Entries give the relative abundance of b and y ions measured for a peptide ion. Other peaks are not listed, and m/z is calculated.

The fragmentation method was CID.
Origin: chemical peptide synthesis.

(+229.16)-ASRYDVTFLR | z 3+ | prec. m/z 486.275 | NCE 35
{175.119, 70} "y1", {272.674, 80} "b3(2+)", {288.203, 20} "y2", {301.207, 20} "b1", {354.206, 10} "b4(2+)", {375.711, 100} "y6(2+)",
{388.239, 20} "b2", {411.719, 1000} "b5(2+)", {435.271, 60} "y3", {461.253, 50} "b6(2+)", {511.777, 90} "b7(2+)", {536.319, 170} "y4",
{578.809, 20} "y9(2+)", {585.311, 210} "b8(2+)", {635.388, 390} "y5", {641.853, 290} "b9(2+)", {750.414, 40} "y6", {913.478, 30} "y7",
{1169.615, 10} "b8"

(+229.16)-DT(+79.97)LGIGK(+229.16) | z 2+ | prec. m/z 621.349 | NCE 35
{345.197, 140} "b1", {358.747, 20} "y5(2+)", {376.276, 160} "y1", {433.297, 180} "y2", {526.211, 1000} "b2", {546.381, 80} "y3",
{603.403, 660} "y4", {639.295, 20} "b3", {696.317, 60} "b4", {716.487, 590} "y5", {809.401, 130} "b5", {866.422, 30} "b6",
{897.501, 50} "y6"

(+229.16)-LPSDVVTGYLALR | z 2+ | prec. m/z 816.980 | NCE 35
{343.254, 280} "b1", {359.240, 10} "y3", {472.324, 20} "y4", {527.339, 10} "b3", {635.388, 20} "y5", {642.366, 280} "b4",
{645.856, 20} "y12(2+)", {692.409, 40} "y6", {741.434, 50} "b5", {793.457, 90} "y7", {840.503, 40} "b6", {892.525, 60} "y8",
{941.551, 30} "b7", {991.594, 370} "y9", {998.572, 30} "b8", {1106.620, 30} "y10", {1161.635, 50} "b9", {1193.652, 30} "y11",
{1274.719, 30} "b10", {1290.705, 1000} "y12", {1345.756, 30} "b11", {1458.841, 30} "b12"

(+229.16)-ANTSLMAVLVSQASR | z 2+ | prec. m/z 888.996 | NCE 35
{301.207, 167} "b1", {415.250, 167} "b2", {516.298, 167} "b3", {548.279, 333} "y5", {603.330, 500} "b4", {647.347, 333} "y6",
{716.414, 833} "b5", {760.431, 500} "y7", {847.455, 667} "b6", {859.500, 667} "y8", {918.492, 1000} "b7", {930.537, 667} "y9",
{1017.560, 1000} "b8", {1061.577, 667} "y10", {1130.644, 667} "b9", {1174.661, 500} "y11", {1229.713, 333} "b10", {1261.693, 500} "y12",
{1362.741, 167} "y13", {1476.784, 500} "y14", {1515.840, 167} "b13", {1602.872, 167} "b14"

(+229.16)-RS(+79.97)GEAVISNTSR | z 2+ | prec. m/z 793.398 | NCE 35
{262.151, 170} "y2", {339.182, 30} "y6(2+)", {363.199, 110} "y3", {386.271, 600} "b1", {388.717, 30} "y7(2+)", {424.235, 10} "y8(2+)",
{455.223, 610} "b6(2+)", {477.242, 190} "y4", {488.757, 50} "y9(2+)", {511.765, 40} "b7(2+)", {517.267, 20} "y10(2+)", {553.270, 30} "b2",
{555.281, 40} "b8(2+)", {564.274, 460} "y5", {600.766, 60} "y11(2+)", {610.291, 40} "b3", {612.303, 30} "b9(2+)", {662.827, 100} "b10(2+)",
{677.358, 540} "y6", {706.343, 220} "b11(2+)", {739.334, 560} "b4", {776.426, 930} "y7", {810.371, 120} "b5", {847.463, 1000} "y8",
{909.439, 240} "b6", {976.506, 110} "y9", {1022.523, 360} "b7", {1033.527, 840} "y10", {1109.555, 40} "b8", {1200.526, 230} "y11",
{1223.598, 50} "b9", {1324.646, 30} "b10", {1411.678, 50} "b11"

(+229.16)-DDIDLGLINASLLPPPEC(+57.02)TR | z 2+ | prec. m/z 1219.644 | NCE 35
{436.197, 20} "y3", {460.224, 70} "b2", {573.308, 30} "b3", {662.293, 40} "y5", {688.335, 210} "b4", {759.345, 90} "y6",
{801.419, 60} "b5", {856.398, 1000} "y7", {858.441, 100} "b6", {969.482, 110} "y8", {971.525, 120} "b7", {1082.566, 40} "y9",
{1084.609, 120} "b8", {1169.598, 90} "y10", {1198.652, 60} "b9", {1240.635, 40} "y11", {1269.689, 80} "b10", {1354.678, 110} "y12",
{1356.721, 60} "b11", {1467.762, 60} "y13", {1469.805, 130} "b12", {1580.846, 20} "y14", {1582.889, 520} "b13", {1637.868, 70} "y15",
{1679.942, 10} "b14", {1750.952, 120} "y16", {1865.979, 20} "y17", {1979.063, 20} "y18"